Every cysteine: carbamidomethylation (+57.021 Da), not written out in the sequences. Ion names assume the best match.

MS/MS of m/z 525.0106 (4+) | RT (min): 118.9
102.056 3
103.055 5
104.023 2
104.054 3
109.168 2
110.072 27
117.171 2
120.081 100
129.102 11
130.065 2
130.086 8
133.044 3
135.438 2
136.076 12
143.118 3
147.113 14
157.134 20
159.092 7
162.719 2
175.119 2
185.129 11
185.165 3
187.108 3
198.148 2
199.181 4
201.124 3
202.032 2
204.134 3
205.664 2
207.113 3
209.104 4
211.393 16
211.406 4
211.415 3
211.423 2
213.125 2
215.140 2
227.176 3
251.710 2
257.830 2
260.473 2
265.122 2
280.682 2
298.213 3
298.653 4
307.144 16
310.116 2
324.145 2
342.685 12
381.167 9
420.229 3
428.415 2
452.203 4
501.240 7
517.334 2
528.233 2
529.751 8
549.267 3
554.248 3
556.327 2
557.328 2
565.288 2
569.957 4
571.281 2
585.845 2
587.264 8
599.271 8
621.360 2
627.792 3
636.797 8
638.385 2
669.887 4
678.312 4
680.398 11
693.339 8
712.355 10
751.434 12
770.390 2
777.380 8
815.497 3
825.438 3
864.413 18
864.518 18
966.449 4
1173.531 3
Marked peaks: [(147.113, "y1"), (307.144, "y2"), (420.229, "y3"), (549.267, "y4"), (678.312, "y5"), (777.380, "y6"), (864.413, "y7"), (501.240, "y8 2+"), (529.751, "y9 2+"), (1173.531, "y10"), (587.264, "y10 2+"), (636.797, "y11 2+"), (693.339, "y12 2+"), (528.233, "b4"), (599.271, "b5"), (712.355, "b6"), (825.438, "b7"), (129.102, "y1-H2O"), (130.086, "y1-NH3"), (627.792, "y11-H2O 2+"), (571.281, "a5"), (157.134, "int AI-CO"), (185.129, "int AI"), (187.108, "int SV"), (199.181, "int II-CO"), (209.104, "int HA"), (227.176, "int II"), (298.213, "int AII"), (310.116, "int DGH"), (324.145, "int WH"), (381.167, "int GWH"), (452.203, "int GWHA"), (102.056, "imm. E"), (110.072, "imm. H"), (120.081, "imm. F"), (133.044, "imm. C(cam)"), (159.092, "imm. W")]
Match: FGWHAIIVDGHSVEELCK (confidence 99%)
PTMs: only the fixed ones
Explained intensity: 66%
Cleavages seen: 14 of 17
Protein: Transketolase (TKT, P29401)
Position in protein: 209-226
Protein's organism: Homo sapiens
Residues whose order the peaks leave open: F1-H4

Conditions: Organism of origin: Homo sapiens. Experimental condition: material: stimulated saliva; extract: LysC and trypsin digest; method: nano-LC C18 reversed phase, Q Exactive HF, top12 DDA HCD. Fragmentation method: HCD.